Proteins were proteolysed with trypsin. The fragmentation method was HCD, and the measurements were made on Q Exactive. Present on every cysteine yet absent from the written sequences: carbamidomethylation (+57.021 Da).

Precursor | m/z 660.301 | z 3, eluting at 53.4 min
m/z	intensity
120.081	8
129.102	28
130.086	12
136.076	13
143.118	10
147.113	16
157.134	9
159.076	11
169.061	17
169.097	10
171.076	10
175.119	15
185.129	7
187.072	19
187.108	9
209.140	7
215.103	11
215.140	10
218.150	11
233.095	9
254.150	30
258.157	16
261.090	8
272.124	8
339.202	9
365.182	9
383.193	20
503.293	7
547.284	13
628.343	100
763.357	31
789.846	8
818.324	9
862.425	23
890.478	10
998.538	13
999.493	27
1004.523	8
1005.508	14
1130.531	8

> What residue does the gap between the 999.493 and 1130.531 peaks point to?
The difference is 131.038, which corresponds to methionine (M), residue mass 131.040.

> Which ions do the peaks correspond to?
{"y1-H2O": 129.102, "y1-NH3": 130.086, "y1": 147.113, "a2": 159.076, "b2-H2O": 169.061, "b2": 187.072, "y2": 218.150, "b4-H2O": 383.193, "y5": 547.284, "y7": 763.357, "y14²⁺": 789.846, "y8": 862.425, "y9": 999.493, "y10": 1130.531}

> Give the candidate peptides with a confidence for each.
EGITSTMEMHVTDNNTAK - 99%

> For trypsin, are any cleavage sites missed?
None.

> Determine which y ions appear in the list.
y1, y2, y5, y7, y8, y9, y10 and y14.

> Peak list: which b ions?
b2.